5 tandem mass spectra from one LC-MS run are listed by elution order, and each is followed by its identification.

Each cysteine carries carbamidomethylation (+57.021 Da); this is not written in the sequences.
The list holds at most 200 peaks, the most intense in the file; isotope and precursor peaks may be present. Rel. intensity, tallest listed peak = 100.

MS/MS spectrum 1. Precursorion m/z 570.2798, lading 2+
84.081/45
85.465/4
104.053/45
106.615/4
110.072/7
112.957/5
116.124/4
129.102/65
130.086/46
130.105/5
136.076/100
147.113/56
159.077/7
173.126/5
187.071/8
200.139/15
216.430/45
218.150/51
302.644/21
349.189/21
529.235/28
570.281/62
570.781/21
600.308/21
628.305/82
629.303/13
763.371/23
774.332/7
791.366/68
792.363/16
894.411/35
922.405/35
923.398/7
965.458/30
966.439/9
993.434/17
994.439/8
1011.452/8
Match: REENVYMAK
Confidence: 99%
Monoisotopic mass: 1138.5441 Da
Precursor error: +0.8 ppm
Order taken from the database: R1-N4
Explained peaks:
84.08  immonium K-NH3
104.05  immonium M
129.10  y1-H2O
130.09  y1-NH3
130.11  y1-H2O M+1
136.08  immonium Y
147.11  y1
200.14  y2-H2O
218.15  y2
349.19  y3
529.24  b4
570.28  parent++
570.78  parent++ M+1
600.31  a5
628.31  b5
629.30  b5 M+1
763.37  a6
774.33  b6-NH3
791.37  b6
792.36  b6 M+1
894.41  a7
922.41  b7
966.44  y8-NH3
993.43  b8
994.44  b8 M+1

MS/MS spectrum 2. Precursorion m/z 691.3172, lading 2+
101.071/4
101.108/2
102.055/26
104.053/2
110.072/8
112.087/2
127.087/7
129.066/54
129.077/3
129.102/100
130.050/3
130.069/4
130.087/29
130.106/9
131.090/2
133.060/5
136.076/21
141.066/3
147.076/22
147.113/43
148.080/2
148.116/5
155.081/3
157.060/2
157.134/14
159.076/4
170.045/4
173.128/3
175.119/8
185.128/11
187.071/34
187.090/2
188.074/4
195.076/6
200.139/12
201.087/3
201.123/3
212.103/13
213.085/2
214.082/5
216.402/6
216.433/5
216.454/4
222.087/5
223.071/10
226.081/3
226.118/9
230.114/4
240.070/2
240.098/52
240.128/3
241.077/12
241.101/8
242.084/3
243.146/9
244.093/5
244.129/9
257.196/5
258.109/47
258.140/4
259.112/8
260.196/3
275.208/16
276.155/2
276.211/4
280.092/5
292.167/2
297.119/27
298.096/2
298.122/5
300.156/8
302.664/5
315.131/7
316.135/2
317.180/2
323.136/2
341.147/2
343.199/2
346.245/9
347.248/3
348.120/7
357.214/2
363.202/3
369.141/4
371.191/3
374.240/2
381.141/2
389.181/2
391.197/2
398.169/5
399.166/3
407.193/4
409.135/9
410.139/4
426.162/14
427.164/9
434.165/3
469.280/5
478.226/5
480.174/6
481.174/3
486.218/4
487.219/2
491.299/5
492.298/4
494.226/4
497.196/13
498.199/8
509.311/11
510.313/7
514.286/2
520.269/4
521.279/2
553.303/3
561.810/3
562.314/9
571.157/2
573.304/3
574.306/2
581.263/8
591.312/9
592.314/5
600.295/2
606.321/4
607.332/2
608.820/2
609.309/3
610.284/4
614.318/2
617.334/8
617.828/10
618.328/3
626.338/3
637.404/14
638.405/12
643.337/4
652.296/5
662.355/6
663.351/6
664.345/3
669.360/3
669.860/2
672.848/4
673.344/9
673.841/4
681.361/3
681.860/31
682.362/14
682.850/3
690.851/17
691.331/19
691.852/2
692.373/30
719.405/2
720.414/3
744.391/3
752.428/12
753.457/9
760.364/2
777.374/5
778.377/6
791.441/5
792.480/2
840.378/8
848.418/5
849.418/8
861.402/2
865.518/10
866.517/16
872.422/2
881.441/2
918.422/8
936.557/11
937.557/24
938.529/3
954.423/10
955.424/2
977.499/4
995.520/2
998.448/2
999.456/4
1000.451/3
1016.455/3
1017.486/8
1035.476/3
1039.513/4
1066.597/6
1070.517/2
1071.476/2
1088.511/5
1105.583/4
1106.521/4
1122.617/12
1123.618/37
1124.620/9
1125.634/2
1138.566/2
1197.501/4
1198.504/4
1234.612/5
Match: LADQNSTASSMEK
Confidence: 90%
Monoisotopic mass: 1380.6191 Da
Precursor error: +0.5 ppm
Order taken from the database: L1-A2, S6-T7
Explained peaks:
101.07  immonium Q
101.11  immonium K
102.06  immonium E
104.05  immonium M
129.10  y1-H2O
130.09  y1-NH3
131.09  y1-NH3 M+1
147.11  y1
148.12  y1 M+1
157.13  a2
185.13  b2
258.14  y2-H2O
276.16  y2
300.16  b3
389.18  y3-H2O
407.19  y3
494.23  y4
581.26  y5
652.30  y6
840.38  y8
954.42  y9
955.42  y9 M+1
1197.50  y11
1198.50  y11 M+1

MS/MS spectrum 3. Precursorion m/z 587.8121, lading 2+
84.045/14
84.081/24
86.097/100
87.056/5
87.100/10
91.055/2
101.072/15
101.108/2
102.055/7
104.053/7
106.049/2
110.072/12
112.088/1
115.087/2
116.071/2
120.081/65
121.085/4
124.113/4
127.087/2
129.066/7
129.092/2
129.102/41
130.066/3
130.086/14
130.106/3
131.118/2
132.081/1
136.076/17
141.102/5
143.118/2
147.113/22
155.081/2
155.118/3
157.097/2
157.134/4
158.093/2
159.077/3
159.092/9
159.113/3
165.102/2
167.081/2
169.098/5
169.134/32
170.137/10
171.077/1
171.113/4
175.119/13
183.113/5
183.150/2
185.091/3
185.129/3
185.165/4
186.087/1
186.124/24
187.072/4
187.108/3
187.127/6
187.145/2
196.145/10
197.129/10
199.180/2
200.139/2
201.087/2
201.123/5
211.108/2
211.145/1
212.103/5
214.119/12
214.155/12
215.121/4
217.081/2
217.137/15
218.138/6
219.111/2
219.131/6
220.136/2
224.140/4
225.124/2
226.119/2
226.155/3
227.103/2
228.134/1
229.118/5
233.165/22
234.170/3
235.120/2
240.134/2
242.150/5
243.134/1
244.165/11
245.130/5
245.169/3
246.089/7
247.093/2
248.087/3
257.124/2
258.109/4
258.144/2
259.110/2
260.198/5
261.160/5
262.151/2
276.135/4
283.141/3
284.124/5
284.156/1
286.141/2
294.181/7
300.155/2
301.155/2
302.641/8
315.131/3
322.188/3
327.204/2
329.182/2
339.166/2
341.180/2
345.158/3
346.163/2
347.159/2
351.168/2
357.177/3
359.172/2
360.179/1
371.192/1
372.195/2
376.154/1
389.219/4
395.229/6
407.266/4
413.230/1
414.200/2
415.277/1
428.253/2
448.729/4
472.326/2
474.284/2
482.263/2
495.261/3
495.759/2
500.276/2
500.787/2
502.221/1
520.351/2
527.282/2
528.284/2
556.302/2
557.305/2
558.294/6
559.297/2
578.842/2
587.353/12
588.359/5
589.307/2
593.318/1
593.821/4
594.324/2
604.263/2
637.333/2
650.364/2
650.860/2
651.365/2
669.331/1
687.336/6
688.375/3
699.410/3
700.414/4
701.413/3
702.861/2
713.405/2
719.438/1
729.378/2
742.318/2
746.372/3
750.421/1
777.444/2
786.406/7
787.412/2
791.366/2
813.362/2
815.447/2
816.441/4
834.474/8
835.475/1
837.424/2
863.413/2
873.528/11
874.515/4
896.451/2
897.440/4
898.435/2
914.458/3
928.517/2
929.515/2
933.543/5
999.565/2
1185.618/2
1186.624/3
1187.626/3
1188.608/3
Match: LFQVEYTFK
Confidence: 99%
Monoisotopic mass: 1173.6070 Da
Precursor error: +2.2 ppm
Order taken from the database: L1-F2
Explained peaks:
84.05  immonium E-H2O
84.08  immonium K-NH3
86.10  immonium L/I
87.10  immonium L/I M+1
101.07  immonium Q
101.11  immonium K
102.06  immonium E
120.08  immonium F
121.09  immonium F M+1
129.10  y1-H2O
130.09  y1-NH3
130.11  y1-H2O M+1
136.08  immonium Y
147.11  y1
233.17  a2
234.17  a2 M+1
261.16  b2
294.18  y2
339.17  int(QVE-H2O)
357.18  int(QVE)
372.20  b3-NH3
389.22  b3
395.23  y3
448.73  y7-H2O++
558.29  y4
559.30  y4 M+1
669.33  y5-H2O
687.34  y5
786.41  y6
787.41  y6 M+1
896.45  y7-H2O
897.44  y7-NH3
914.46  y7

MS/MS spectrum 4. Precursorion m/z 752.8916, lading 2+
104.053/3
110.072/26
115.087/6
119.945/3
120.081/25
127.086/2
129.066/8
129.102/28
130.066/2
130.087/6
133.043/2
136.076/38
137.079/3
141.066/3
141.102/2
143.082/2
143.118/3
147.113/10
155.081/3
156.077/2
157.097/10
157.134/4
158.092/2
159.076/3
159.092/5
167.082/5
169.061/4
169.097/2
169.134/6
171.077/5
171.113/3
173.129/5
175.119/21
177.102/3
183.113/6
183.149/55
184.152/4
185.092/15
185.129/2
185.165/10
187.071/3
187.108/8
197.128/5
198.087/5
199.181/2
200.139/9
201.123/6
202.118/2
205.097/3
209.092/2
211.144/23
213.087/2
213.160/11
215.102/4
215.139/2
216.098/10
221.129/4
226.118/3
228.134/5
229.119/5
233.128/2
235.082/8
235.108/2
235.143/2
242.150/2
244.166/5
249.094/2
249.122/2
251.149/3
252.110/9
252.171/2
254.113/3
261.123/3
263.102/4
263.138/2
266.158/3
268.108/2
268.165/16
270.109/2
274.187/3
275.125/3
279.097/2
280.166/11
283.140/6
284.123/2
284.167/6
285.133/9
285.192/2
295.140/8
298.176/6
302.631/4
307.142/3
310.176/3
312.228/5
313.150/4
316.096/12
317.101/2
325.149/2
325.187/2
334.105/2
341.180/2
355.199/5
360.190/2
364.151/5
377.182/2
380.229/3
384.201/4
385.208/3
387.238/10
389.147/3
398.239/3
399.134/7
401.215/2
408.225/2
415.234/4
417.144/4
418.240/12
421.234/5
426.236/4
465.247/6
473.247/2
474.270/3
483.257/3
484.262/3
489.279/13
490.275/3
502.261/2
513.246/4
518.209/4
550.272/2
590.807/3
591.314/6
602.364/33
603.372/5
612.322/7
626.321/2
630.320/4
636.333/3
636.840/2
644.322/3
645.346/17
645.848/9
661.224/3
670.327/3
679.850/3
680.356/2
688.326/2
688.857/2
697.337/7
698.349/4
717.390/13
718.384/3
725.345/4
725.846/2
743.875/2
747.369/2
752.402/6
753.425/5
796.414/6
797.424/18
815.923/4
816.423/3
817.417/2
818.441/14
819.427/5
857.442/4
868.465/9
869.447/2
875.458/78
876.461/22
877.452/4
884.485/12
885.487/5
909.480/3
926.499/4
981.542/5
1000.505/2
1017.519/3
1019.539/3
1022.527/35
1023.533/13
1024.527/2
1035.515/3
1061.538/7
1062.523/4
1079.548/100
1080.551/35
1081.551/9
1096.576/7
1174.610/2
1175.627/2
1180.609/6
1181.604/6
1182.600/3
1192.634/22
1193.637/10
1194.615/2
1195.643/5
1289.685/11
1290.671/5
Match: GASPLGFGTDLAGSVR
Confidence: 99%
Monoisotopic mass: 1503.7682 Da
Precursor error: +0.3 ppm
Order taken from the database: G1-A2, G13-S14
Explained peaks:
120.08  immonium F
129.07  b2
141.07  int(AS-H2O)
143.12  int(LG-CO)
157.10  int(SP-CO)
157.13  int(LA-CO)
158.09  y1-NH3
159.08  int(AS)
167.08  int(SP-H2O)
169.10  int(SV-H2O)
171.11  int(LG)
175.12  y1
177.10  int(GF-CO)
183.15  int(PL-CO)
184.15  int(PL-CO) M+1
185.09  int(SP)
185.13  int(LA)
187.11  int(SV)
198.09  b3-H2O
201.12  int(DL-CO)
205.10  int(GF)
211.14  int(PL)
216.10  b3
229.12  int(DL)
242.15  int(LAG)
268.17  int(PLG)
274.19  y2
280.17  int(SPL-H2O)
295.14  b4-H2O
298.18  int(SPL)
313.15  b4
355.20  int(SPLG)
398.24  a5
401.22  y4-NH3
408.23  b5-H2O
415.23  int(PLGF)
418.24  y4
426.24  b5
465.25  b6-H2O
483.26  b6
489.28  y5
602.36  y6
603.37  y6 M+1
630.32  b7
645.35  y13++
645.85  y13++ M+1
688.86  y14++
717.39  y7
818.44  y8
857.44  y9-H2O
875.46  y9
876.46  y9 M+1
1022.53  y10
1023.53  y10 M+1
1061.54  y11-H2O
1062.52  y11-NH3
1079.55  y11
1080.55  y11 M+1
1081.55  y11 M+2
1192.63  y12
1193.64  y12 M+1
1289.69  y13

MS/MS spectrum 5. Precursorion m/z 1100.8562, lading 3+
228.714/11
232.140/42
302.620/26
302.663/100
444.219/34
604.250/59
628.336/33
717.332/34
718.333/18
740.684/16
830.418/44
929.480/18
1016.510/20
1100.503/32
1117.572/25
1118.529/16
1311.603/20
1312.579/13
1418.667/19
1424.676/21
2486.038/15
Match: NYDGDVQSDVIAQGYGSLGLMTSVLLCPDGR
Confidence: 90%
Monoisotopic mass: 3299.5438 Da
Precursor error: +0.9 ppm
Order taken from the database: N1-M21, P28-D29, G30-R31
Explained peaks:
232.14  y2
444.22  y4
604.25  y5
717.33  y6
718.33  y6 M+1
830.42  y7
929.48  y8
1016.51  y9
1117.57  y10

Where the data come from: Sample from Echinococcus multilocularis. Digestion was done with trypsin. Peptides were fragmented with HCD.